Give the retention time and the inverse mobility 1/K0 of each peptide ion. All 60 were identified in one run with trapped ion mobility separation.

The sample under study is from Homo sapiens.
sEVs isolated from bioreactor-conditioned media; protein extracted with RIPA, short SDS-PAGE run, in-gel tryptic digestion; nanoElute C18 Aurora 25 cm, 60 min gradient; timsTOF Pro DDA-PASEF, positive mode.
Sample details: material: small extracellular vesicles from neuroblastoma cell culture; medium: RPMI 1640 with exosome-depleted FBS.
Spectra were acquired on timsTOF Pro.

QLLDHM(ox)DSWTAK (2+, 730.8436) RT 21.1 min; 1/K0 = 0.993
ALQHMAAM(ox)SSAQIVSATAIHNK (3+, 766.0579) RT 23.0 min; 1/K0 = 1.042
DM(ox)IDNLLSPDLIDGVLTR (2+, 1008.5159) RT 57.8 min; 1/K0 = 1.149
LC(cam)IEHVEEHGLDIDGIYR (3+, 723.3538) RT 34.8 min; 1/K0 = 0.941
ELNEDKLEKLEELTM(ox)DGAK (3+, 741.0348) RT 32.8 min; 1/K0 = 0.970
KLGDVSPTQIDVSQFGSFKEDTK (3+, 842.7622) RT 35.0 min; 1/K0 = 1.085
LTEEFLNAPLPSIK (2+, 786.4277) RT 43.8 min; 1/K0 = 1.030
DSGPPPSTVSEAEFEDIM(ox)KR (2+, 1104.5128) RT 30.2 min; 1/K0 = 1.233
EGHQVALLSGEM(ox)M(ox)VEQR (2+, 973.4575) RT 22.2 min; 1/K0 = 1.135
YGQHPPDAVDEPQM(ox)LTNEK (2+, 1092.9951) RT 20.7 min; 1/K0 = 1.167
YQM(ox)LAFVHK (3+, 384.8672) RT 19.8 min; 1/K0 = 0.711
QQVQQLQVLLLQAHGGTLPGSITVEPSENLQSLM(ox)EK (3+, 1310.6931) RT 49.3 min; 1/K0 = 1.233
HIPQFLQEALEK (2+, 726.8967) RT 36.7 min; 1/K0 = 1.002
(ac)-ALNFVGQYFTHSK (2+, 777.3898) RT 30.1 min; 1/K0 = 1.064
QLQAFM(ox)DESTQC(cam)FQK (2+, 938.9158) RT 26.8 min; 1/K0 = 1.111
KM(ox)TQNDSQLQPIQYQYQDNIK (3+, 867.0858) RT 26.1 min; 1/K0 = 0.962
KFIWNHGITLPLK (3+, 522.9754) RT 35.2 min; 1/K0 = 0.880
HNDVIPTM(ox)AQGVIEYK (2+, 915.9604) RT 27.7 min; 1/K0 = 1.144
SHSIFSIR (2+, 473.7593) RT 21.3 min; 1/K0 = 0.844
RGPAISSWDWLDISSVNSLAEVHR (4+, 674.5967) RT 48.7 min; 1/K0 = 0.930
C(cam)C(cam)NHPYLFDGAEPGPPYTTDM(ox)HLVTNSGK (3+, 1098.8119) RT 31.9 min; 1/K0 = 1.069
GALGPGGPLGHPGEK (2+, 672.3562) RT 19.5 min; 1/K0 = 0.977
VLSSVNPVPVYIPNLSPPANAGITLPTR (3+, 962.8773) RT 53.0 min; 1/K0 = 1.041
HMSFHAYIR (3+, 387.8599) RT 16.6 min; 1/K0 = 0.757
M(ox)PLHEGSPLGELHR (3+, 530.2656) RT 18.9 min; 1/K0 = 0.801
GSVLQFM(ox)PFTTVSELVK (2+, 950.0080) RT 54.4 min; 1/K0 = 1.153
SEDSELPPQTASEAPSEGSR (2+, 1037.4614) RT 19.4 min; 1/K0 = 1.129
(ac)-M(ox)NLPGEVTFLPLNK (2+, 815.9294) RT 49.8 min; 1/K0 = 1.046
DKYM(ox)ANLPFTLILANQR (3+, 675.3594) RT 47.3 min; 1/K0 = 0.934
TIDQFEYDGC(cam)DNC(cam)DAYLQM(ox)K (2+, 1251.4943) RT 32.7 min; 1/K0 = 1.245
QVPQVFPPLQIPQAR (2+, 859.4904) RT 45.0 min; 1/K0 = 1.091
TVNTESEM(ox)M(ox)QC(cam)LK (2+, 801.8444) RT 12.6 min; 1/K0 = 1.014
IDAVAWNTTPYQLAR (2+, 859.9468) RT 39.3 min; 1/K0 = 1.087
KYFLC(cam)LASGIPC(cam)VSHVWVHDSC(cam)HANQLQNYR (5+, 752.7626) RT 38.5 min; 1/K0 = 0.970
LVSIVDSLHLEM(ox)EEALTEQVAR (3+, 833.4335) RT 47.3 min; 1/K0 = 1.070
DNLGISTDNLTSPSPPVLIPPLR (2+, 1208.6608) RT 52.1 min; 1/K0 = 1.286
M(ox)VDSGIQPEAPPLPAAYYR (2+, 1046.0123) RT 37.1 min; 1/K0 = 1.159
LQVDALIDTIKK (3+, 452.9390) RT 36.7 min; 1/K0 = 0.776
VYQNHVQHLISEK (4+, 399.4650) RT 13.7 min; 1/K0 = 0.747
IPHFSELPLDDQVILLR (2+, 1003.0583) RT 48.4 min; 1/K0 = 1.184
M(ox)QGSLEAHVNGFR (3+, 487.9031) RT 18.8 min; 1/K0 = 0.833
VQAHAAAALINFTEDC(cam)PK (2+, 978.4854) RT 32.0 min; 1/K0 = 1.181
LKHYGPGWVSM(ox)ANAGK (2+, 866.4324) RT 15.6 min; 1/K0 = 1.088
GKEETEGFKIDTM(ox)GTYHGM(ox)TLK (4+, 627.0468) RT 20.5 min; 1/K0 = 0.907
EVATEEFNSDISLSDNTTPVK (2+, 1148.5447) RT 35.4 min; 1/K0 = 1.227
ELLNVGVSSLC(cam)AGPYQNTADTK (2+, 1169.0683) RT 39.5 min; 1/K0 = 1.254
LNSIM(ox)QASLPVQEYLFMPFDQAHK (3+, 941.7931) RT 53.5 min; 1/K0 = 1.004
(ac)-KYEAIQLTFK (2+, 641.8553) RT 34.7 min; 1/K0 = 0.963
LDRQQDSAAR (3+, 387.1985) RT 12.8 min; 1/K0 = 0.748
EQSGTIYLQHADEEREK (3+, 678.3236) RT 14.8 min; 1/K0 = 0.910
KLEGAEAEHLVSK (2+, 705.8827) RT 13.5 min; 1/K0 = 1.006
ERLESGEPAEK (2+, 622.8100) RT 12.9 min; 1/K0 = 0.937
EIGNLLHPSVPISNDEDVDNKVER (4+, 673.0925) RT 32.4 min; 1/K0 = 0.977
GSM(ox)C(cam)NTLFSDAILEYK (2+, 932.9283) RT 43.9 min; 1/K0 = 1.122
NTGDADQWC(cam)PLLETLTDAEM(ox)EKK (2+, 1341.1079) RT 48.5 min; 1/K0 = 1.328
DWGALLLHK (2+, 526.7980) RT 36.7 min; 1/K0 = 0.863
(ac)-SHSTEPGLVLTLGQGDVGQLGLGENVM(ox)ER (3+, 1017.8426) RT 47.5 min; 1/K0 = 1.045
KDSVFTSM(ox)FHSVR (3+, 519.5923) RT 19.4 min; 1/K0 = 0.825
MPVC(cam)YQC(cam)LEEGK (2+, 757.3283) RT 26.5 min; 1/K0 = 1.020
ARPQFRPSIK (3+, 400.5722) RT 11.6 min; 1/K0 = 0.755